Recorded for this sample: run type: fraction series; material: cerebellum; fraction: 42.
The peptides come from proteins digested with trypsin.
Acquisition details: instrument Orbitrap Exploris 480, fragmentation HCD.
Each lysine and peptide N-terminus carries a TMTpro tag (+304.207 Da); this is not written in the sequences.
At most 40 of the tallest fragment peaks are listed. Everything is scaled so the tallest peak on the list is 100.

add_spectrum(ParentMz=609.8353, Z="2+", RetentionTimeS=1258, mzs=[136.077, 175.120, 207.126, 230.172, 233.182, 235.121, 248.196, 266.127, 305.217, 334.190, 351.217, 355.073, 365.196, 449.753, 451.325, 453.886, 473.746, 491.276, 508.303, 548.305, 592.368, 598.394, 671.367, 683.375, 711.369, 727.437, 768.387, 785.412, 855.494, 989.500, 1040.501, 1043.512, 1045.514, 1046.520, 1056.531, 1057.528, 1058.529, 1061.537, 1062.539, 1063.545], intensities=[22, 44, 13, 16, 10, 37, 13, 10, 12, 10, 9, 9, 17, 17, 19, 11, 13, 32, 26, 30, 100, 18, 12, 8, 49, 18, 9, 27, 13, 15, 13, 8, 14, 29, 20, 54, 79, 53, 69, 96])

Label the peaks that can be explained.
* 175.120 = y1 +R
* 508.303 = y4 +PHV
* 671.367 = y5 +Y
* 785.412 = y6 +N
* 548.305 = b2 +EN
* 711.369 = b3 +Y
* 491.276 = y4-17
* 768.387 = y6-17
* 683.375 = a3
* 334.190 = PHV internal
* 136.077 = Imm-Y
* 305.217 = whole tag

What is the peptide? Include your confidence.
ENYPHVR
P(correct): 0.98

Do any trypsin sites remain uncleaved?
None.

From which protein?
Perilipin-3 (Plin3, Q9DBG5), residues 51 to 57.

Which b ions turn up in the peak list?
b2 and b3.

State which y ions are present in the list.
y1, y4, y5 and y6.